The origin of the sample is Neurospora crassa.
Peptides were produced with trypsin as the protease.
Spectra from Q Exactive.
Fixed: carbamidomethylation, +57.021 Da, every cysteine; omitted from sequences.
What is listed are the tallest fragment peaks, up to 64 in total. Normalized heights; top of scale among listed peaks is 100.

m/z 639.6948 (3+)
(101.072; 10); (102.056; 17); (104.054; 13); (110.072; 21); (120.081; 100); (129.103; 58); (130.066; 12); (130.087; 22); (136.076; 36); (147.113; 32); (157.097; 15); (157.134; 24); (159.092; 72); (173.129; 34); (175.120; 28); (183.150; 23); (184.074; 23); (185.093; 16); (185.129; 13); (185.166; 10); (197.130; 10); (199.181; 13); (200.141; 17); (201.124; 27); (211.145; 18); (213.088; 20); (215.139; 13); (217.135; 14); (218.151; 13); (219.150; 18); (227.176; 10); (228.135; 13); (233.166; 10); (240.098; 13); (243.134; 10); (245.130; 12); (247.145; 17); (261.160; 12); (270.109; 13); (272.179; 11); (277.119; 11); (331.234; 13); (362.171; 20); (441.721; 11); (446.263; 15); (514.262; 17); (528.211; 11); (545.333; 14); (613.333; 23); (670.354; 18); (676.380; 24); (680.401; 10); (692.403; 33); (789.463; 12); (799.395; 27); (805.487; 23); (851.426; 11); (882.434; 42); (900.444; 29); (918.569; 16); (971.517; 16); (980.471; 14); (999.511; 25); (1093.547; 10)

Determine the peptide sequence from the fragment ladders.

For the precursor at m/z 639.6948 in charge state 3+, the neutral mass is 1916.063 Da.

Start at 19.018 (water plus a proton) and follow the y series from the C-terminus:
y1 147.113: +128.095 = K
y2 218.151: +71.038 = A
y3 331.234: +113.083 = L/I
y4 446.263: +115.029 = D
y5 545.333: +99.070 = V
y6 692.403: +147.070 = F
y7 805.487: +113.084 = L/I
y8 918.569: +113.082 = L/I
Delta mass, final y ion to intact peptide (MH+): 998.50 = a gap, left open

b ions read from the N-terminal end; the starting point is a proton (1.007):
b? 514.262: +513.255 = a gap, left open
b? 613.333: +99.071 = V
b? 670.354: +57.021 = G
b? 799.395: +129.041 = E
b? 900.444: +101.049 = T
b? 999.511: +99.067 = V

So far the sequence reads [513.255 Da]VGETVLLFVDLAK, with masses in place of the unread parts. L = Leu or Ile.

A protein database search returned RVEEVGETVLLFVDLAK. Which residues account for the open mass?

The gap of 513.255 is RVEE, calculated 513.255.
Total: 1916.062 Da calculated, 1916.063 Da from the precursor.

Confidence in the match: secure, 99%
Annotation:
102.056	immonium E
120.081	b2-NH3^2+
129.103	y1-H2O
130.087	y1-NH3
147.113	y1
200.141	y2-H2O
201.124	y2-NH3
218.151	y2
331.234	y3
362.171	internal-FVD
441.721	b8-H2O^2+
446.263	y4
514.262	b4
545.333	y5
613.333	b5
670.354	b6
692.403	y6
799.395	b7
805.487	y7
882.434	b8-H2O
900.444	b8
918.569	y8
971.517	a9
999.511	b9